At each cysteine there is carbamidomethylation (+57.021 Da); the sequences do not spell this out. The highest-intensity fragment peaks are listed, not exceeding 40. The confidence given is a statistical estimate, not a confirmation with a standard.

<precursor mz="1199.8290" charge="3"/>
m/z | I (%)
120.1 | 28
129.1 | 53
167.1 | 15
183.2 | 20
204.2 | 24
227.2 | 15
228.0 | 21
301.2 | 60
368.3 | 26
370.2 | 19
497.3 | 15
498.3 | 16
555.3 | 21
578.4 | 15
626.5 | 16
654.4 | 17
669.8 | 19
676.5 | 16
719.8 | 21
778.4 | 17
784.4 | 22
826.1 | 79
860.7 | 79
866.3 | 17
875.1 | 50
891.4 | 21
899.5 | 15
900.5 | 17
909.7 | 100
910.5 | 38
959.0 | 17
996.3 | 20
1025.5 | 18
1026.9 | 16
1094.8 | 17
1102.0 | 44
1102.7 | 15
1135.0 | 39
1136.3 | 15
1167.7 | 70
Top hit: VKAS(ph)PITNDGEDEFVPS(ph)DGLDKDEYTFS(ph)PGK, probability 0.90 or VKAS(ph)PITNDGEDEFVPS(ph)DGLDKDEYT(ph)FSPGK, probability 0.05
Error: +2.5 ppm; Protein: DNA topoisomerase 2-beta (TOP2B, Q02880); Residues: 1397-1427; Protein's organism: Homo sapiens; Measured neutral mass: 3596.465 Da; Stretches of unproven order: V1-K2, A3-I6, T7-N8, D9-D12, E13-D21, K22-S28, G30-K31
Fragment annotation (best match): 120.1 is imm(F); 129.1 is y1-H2O; 204.2 is y2; 228.0 is b2; 301.2 is y3; 368.3 is b4-H3PO4; 370.2 is y4-H3PO4; 578.4 is b6-H3PO4; 626.5 is y10^2; 654.4 is b12^2; 669.8 is b13-H3PO4^2; 676.5 is b6; 860.7 is y15-H3PO4^2; 891.4 is b8; 909.7 is y15^2 or y16-H3PO4^2; 1025.5 is y9-H3PO4

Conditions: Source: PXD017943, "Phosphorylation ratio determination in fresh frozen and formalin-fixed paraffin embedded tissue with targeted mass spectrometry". Biological source: Homo sapiens. Experimental condition: material: fresh frozen brain tissue; clinical group: glioblastoma multiforme. The data come from Orbitrap Fusion Lumos. Fragments were measured at unit resolution, so match them within 0.5 m/z.